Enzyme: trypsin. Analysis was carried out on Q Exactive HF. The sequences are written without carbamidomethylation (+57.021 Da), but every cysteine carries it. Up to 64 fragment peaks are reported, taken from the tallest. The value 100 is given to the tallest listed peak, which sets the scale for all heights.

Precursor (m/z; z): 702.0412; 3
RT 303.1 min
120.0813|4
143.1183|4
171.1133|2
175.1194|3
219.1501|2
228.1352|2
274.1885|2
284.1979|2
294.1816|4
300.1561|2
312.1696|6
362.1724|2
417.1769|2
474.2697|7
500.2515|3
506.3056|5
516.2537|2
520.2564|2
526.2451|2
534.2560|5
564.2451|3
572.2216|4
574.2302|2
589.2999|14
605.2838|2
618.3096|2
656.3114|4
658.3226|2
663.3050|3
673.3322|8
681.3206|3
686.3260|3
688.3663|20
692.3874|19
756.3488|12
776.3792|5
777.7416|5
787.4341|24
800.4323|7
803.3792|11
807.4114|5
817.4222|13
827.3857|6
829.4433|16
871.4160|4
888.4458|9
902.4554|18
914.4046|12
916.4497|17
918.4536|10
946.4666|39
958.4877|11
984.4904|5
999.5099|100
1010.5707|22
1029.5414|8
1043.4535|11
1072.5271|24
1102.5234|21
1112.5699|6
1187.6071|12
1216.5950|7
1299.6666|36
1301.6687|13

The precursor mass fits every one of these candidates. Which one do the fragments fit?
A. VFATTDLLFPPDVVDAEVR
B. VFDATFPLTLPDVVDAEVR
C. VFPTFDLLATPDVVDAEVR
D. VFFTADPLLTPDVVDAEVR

Answer: B
Matched b and y ions per candidate: 9 for A, 12 for B, 9 for C and 10 for D.

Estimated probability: 99%
Peak labels: 175.12 [y_1], 274.19 [y_2], 474.27 [y_4], 589.30 [y_5], 688.37 [y_6], 787.43 [y_7], 902.46 [y_8], 999.51 [y_9], 500.25 [y_9++], 362.17 [b_3], 534.26 [b_5], 681.32 [b_6], 516.25 [b_5-H2O], 663.31 [b_6-H2O], 1299.67 [b_12-H2O], 219.15 [a_2], 300.16 [internal AEV], 120.08 [immonium F]